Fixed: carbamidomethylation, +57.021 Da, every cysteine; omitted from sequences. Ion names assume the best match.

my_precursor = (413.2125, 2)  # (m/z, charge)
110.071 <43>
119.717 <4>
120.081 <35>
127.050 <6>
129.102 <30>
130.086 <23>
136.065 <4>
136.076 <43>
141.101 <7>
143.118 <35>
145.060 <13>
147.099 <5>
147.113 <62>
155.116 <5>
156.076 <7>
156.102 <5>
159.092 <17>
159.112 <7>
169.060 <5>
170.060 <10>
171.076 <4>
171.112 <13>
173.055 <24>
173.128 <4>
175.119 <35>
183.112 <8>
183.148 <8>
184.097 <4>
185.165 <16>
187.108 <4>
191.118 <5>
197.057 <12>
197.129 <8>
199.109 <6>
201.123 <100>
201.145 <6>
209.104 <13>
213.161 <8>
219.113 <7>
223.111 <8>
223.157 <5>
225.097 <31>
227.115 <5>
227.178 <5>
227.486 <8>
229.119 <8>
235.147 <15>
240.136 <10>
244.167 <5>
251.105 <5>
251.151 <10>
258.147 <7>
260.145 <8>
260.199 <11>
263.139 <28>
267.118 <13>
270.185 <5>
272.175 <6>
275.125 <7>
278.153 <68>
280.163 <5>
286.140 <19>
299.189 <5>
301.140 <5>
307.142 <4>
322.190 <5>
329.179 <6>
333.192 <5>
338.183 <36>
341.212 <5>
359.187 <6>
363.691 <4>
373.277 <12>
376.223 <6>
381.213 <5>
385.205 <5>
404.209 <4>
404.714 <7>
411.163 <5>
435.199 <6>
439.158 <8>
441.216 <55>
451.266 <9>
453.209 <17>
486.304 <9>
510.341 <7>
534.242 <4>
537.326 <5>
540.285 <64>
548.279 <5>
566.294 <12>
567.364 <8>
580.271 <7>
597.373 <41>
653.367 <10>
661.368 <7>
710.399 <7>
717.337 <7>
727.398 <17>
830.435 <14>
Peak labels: [(147.113, "y(1)"), (278.153, "y(2)"), (441.216, "y(3)"), (540.285, "y(4)"), (653.367, "y(5)"), (173.055, "b(2)"), (286.140, "b(3)"), (385.205, "b(4)"), (129.102, "y(1)-H2O"), (130.086, "y(1)-NH3"), (145.060, "a(2)"), (258.147, "a(3)"), (404.209, "precursor-H2O 2+"), (376.223, "internal LVY"), (136.076, "immonium Y")]
Shortlist: {"N(deam)GLVYMK": "firm, 98%"}
Mods: deamidation on N1
Calculated monoisotopic mass: 824.4102 Da
Error: +0.3 ppm
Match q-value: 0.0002
Taxon: Bos taurus
Measured neutral mass: 824.410 Da
Stretches of unproven order: N1-G2

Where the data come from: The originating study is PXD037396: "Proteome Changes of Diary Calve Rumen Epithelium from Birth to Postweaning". Sample source (organism): Bos taurus. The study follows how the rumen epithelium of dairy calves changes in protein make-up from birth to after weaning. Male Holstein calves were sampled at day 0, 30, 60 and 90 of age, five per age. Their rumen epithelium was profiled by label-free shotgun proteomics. Experimental condition: strain: Holstein; material: rumen epithelium. Proteins were cut into peptides with trypsin. Fragmentation by HCD; spectra measured on Q Exactive HF.